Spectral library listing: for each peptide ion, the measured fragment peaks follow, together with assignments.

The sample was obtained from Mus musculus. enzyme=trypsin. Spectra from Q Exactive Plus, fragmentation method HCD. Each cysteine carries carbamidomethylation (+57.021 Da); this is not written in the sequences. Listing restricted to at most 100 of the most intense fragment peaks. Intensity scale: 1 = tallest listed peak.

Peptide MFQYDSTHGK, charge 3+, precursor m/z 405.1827
84.04=0.21 [Imm-Q-NH3];
84.08=0.50 [Imm-K-NH3];
86.10=0.51;
88.04=0.06 [Imm-D];
101.07=0.15 [Imm-Q];
101.11=0.04 [Imm-K];
102.06=0.06;
104.05=0.50 [Imm-M];
110.07=0.74 [Imm-H];
120.08=1.00 [Imm-F];
129.07=0.03;
129.10=0.40 [y1-H2O];
130.07=0.06;
130.09=0.12 [y1-NH3];
132.08=0.05;
136.08=0.52 [Imm-Y];
138.07=0.04;
143.12=0.03;
147.11=0.19 [y1];
158.09=0.05;
159.09=0.04;
164.12=0.03;
165.10=0.21;
169.13=0.03;
173.13=0.11;
175.12=0.27;
185.16=0.03;
186.12=0.04 [y2-H2O];
187.11=0.04 [y2-NH3];
187.14=0.09;
195.09=0.05;
201.12=0.04;
204.13=0.17 [y2];
206.10=0.15;
207.11=0.03;
209.14=0.22;
218.15=0.04;
221.13=0.04;
226.15=0.04;
233.16=0.07;
235.14=0.08;
237.13=0.11;
239.11=0.05;
244.16=0.09;
246.12=0.04;
247.11=0.20;
251.12=0.40 [a2];
259.11=0.06;
264.13=0.03;
265.14=0.03 [y5^2];
275.10=0.06;
276.13=0.11;
279.12=0.03 [b2];
304.16=0.04;
322.65=0.03 [y6^2];
323.18=0.03 [y3-H2O];
331.64=0.03;
339.67=0.14;
340.16=0.18;
341.19=0.18 [y3];
342.14=0.04;
345.15=0.03;
348.67=0.19;
372.71=0.08;
387.20=0.05;
388.66=0.06;
389.15=0.04;
396.19=0.03;
397.18=0.19;
397.67=0.18;
417.24=0.04;
433.21=0.03;
441.17=0.03 [internal DSTH];
442.24=0.07 [y4];
450.25=0.03;
459.21=0.15 [y8-H2O^2];
459.70=0.14 [y8-NH3^2];
460.27=0.17;
489.26=0.04;
490.26=0.05;
529.27=0.18 [y5];
533.28=0.08;
545.30=0.07;
546.31=0.10;
548.23=0.08;
551.21=0.03;
568.24=0.05;
575.29=0.32;
597.28=0.08;
626.29=0.04 [y6-H2O];
634.34=0.06;
644.30=0.20 [y6];
666.24=0.03;
674.36=0.29;
683.27=0.09;
698.31=0.09;
709.37=0.07;
710.36=0.03;
807.36=0.21 [y7];
918.40=0.06 [y8-NH3]
Confidence in the match: 99%